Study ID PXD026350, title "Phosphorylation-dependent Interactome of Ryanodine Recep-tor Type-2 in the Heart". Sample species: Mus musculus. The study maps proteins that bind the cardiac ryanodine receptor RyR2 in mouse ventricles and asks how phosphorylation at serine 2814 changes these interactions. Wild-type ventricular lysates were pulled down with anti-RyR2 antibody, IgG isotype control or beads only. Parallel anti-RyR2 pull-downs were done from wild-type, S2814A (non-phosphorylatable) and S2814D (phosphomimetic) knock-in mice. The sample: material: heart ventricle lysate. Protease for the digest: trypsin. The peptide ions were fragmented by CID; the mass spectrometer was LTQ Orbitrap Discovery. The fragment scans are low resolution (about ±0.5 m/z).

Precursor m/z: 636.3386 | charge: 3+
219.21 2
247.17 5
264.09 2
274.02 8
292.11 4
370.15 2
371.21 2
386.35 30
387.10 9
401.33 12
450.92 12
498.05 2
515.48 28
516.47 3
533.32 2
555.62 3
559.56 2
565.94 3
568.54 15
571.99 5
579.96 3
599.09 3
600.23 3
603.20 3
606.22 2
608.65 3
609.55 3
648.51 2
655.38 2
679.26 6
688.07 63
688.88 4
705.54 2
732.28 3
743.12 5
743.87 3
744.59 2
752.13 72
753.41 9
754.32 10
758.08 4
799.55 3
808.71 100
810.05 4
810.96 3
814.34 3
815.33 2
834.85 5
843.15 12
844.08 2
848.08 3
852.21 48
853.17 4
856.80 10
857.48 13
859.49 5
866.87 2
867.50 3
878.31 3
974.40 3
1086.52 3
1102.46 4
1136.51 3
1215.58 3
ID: [Carbamidomethyl]-FSLKDTEEEVRDIIR (85%)
Modified residues: carbamidomethylation on the N-terminus
Monoisotopic mass: 1905.9796 Da
Precursor error: +7.5 ppm
Matched intensity: 75%
Bonds covered: 10 of 14
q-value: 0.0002
Neutral mass: 1905.994 Da
Order not shown by the fragments: V10-D12, I13-R15
Peak identities:
y3+ 401.33
y6++ 386.35
y7++ 450.92
y8++ 515.48
y9++ 579.96
y11++ 688.07
y12++ 752.13
y13++ 808.71
y14++ 852.21
b2+ 292.11
b4+ 533.32
b5+ 648.51
b7+ 878.31
b9+ 1136.51
y5-NH3+ 655.38
y6-H2O+ 753.41
y14-H2O++ 843.15
b2-H2O+ 274.02
a2+ 264.09
y9+++ or b3-H2O+ 387.10
y14+++ or b9++ 568.54
b12++ or y6-NH3+ 754.32